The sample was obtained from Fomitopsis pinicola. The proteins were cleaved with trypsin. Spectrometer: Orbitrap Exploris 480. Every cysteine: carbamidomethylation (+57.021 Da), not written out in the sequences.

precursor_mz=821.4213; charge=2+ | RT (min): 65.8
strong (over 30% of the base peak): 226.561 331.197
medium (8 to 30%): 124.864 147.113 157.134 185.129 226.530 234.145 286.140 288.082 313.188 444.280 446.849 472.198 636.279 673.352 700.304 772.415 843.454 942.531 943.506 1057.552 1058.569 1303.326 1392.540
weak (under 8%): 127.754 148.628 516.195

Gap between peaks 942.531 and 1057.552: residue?
They sit 115.021 apart, and that matches aspartate (D) (residue mass 115.027).

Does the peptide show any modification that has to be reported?
No.

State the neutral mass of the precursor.
With 1.00728 as the proton mass, (m/z − 1.00728) × 2 = 1640.828 Da.

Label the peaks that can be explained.
147.113 → y_1
234.145 → y_2
331.197 → y_3
444.280 → y_4
673.352 → y_6
772.415 → y_7
843.454 → y_8
942.531 → y_9
1057.552 → y_10
185.129 → b_2
472.198 → b_5
700.304 → b_7
313.188 → y_3-18
157.134 → a_2
286.140 → DGL internal
288.082 → DDG internal

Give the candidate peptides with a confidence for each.
1. LADDGLDVAVNDIPSK - very high, 99%

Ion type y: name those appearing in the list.
y1, y2, y3, y4, y6, y7, y8, y9 and y10.